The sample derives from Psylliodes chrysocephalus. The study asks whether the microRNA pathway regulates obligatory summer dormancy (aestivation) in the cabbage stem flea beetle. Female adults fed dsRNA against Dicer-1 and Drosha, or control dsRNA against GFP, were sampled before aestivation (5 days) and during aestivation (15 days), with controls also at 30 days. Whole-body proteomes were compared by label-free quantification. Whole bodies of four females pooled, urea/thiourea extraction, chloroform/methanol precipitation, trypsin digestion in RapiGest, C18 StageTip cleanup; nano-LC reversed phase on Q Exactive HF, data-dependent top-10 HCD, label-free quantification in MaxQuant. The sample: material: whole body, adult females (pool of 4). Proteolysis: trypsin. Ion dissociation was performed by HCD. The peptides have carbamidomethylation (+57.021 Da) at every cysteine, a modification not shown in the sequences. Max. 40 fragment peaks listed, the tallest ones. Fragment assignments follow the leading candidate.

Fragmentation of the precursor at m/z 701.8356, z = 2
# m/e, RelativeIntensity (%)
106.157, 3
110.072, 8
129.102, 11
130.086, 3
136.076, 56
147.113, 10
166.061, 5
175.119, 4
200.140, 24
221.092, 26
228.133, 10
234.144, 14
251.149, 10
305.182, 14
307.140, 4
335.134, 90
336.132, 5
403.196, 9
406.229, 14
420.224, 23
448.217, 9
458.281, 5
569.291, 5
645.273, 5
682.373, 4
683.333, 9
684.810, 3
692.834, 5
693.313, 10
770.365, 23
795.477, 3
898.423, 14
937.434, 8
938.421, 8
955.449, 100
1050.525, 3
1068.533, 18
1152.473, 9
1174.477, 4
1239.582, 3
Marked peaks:
147.113  y1
234.144  y2
305.182  y3
406.229  y4
569.291  y5
683.333  y6
770.365  y7
898.423  y8
955.449  y9
1068.533  y10
1239.582  y12
221.092  b2
335.134  b3
448.217  b4
129.102  y1-H2O
130.086  y1-NH3
937.434  y9-H2O
938.421  y9-NH3
1050.525  y10-H2O
307.140  a3
420.224  a4
692.834  p-H2O^2+
693.313  p-NH3^2+
200.140  internal NI-CO
228.133  internal NI
136.076  imm(Y)
Possible sequences: {"YGNIGQSNYTASK": 0.99}
Elemental formula: C60H91N17O22; Explained intensity: 87%; Observed mass: 1401.657 Da